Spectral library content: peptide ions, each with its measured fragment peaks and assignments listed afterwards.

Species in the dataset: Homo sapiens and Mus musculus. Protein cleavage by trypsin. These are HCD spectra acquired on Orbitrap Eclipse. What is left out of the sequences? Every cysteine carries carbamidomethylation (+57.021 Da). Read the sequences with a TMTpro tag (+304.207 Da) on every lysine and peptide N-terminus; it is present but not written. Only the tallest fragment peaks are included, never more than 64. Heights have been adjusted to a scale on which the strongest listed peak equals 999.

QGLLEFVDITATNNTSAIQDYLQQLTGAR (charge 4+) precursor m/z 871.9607
  120.08, 469 [imm(F)]
  136.08, 90 [imm(Y)]
  143.12, 40 [internal GL-CO]
  156.08, 50
  158.09, 46 [y1-NH3]
  159.11, 59
  171.11, 46 [internal GL]
  175.12, 168 [y1]
  181.48, 353
  201.12, 90
  215.10, 36 [internal VD]
  216.10, 57 [internal TN]
  217.08, 35
  219.15, 78
  229.09, 38 [internal NN]
  230.17, 35
  240.13, 46
  242.15, 58 [internal IQ]
  243.13, 81 [internal LE]
  244.09, 75 [internal QD]
  249.12, 40
  257.12, 42 [internal QQ]
  275.12, 57
  302.19, 56
  303.18, 135 [y3]
  305.21, 59 [tag ion]
  312.16, 43
  323.22, 49
  330.14, 41 [internal TNN]
  358.73, 99
  362.17, 90 [internal FVD]
  404.23, 172 [y4]
  423.26, 84
  433.27, 119 [b1]
  451.32, 73
  490.29, 221 [b2]
  496.79, 41
  517.31, 141 [y5]
  575.38, 104 [a3]
  602.38, 42
  603.38, 631 [b3]
  628.34, 50 [y6-NH3]
  645.37, 188 [y6]
  716.46, 391 [b4]
  756.40, 47 [y7-NH3]
  773.43, 272 [y7]
  817.51, 52 [a5]
  844.50, 40
  845.50, 999 [b5]
  886.51, 175 [y8]
  964.58, 40 [a6]
  992.57, 299 [b6]
  1049.57, 292 [y9]
  1091.64, 88 [b7]
  1164.60, 242 [y10]
  1206.67, 310 [b8]
  1217.61, 42
  1275.63, 94 [y11-NH3]
  1292.66, 308 [y11]
  1319.75, 44 [b9]
  1405.74, 129 [y12]
  1476.78, 75 [y13]
  1563.81, 104 [y14]
  1664.86, 41 [y15]
How sure: 99%